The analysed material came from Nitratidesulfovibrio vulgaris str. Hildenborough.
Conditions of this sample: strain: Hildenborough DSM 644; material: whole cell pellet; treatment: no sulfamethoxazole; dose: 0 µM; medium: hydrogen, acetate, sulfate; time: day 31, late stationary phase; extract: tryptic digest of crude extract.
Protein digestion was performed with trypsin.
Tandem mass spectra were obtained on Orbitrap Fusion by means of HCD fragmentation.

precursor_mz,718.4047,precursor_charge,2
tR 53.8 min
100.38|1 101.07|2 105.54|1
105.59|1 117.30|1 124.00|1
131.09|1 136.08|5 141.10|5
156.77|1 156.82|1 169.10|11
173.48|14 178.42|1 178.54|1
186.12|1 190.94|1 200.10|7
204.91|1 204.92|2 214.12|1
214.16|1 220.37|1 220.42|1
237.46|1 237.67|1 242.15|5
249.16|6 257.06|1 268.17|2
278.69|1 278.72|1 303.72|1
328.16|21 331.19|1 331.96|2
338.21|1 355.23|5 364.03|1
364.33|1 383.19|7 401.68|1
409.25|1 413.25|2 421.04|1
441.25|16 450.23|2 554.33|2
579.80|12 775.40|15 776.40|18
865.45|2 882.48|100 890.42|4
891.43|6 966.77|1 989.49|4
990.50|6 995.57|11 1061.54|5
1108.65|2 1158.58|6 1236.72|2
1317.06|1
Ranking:
* AQQLIPGGVNSPVR (90%)
Molecular formula: C62H106N20O19
Calculated mass: 1434.7943 Da
Error: +0.4 ppm
Explained intensity: 52%
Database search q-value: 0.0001
Protein match: Glutamate-1-semialdehyde 2,1-aminomutase (hemL, Q725I1)
Location: 12-25
Organism: Nitratidesulfovibrio vulgaris
What each peak is:
882.48	y9
995.57	y10
1108.65	y11
200.10	b2
328.16	b3
441.25	b4
554.33	b5
865.45	y9-NH3
413.25	a4
186.12	int. VN-CO
214.12	int. VN
214.16	int. QL-CO
242.15	int. QL
268.17	int. IPG
355.23	int. QLI
101.07	Q immonium